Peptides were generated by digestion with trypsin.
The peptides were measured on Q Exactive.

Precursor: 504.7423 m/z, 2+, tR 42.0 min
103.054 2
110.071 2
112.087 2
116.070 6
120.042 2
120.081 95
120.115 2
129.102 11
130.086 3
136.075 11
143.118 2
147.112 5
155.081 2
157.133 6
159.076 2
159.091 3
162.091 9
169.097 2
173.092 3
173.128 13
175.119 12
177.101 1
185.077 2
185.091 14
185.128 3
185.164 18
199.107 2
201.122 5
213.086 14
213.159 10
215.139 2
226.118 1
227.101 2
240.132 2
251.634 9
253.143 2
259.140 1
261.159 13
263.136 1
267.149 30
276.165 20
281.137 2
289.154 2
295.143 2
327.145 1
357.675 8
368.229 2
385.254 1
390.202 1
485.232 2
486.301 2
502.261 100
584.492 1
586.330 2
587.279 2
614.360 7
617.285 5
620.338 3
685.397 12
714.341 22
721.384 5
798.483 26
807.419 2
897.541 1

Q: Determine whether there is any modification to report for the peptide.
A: Negative.

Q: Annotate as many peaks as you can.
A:
* 175.119 = y1 +R
* 276.165 = y2 +T
* 502.261 = y4 +PE
* 251.634 = y4^2
* 617.285 = y5 +D
* 714.341 = y6 +P
* 357.675 = y6^2
* 295.143 = b2 +FF
* 259.140 = y2-17
* 485.232 = y4-17
* 267.149 = a2
* 185.091 = int PD-28
* 199.107 = int PE-28
* 213.086 = int PD
* 227.101 = int PE
* 112.087 = immonium R-17
* 120.081 = immonium F

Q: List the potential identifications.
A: FFPDPETR (95%)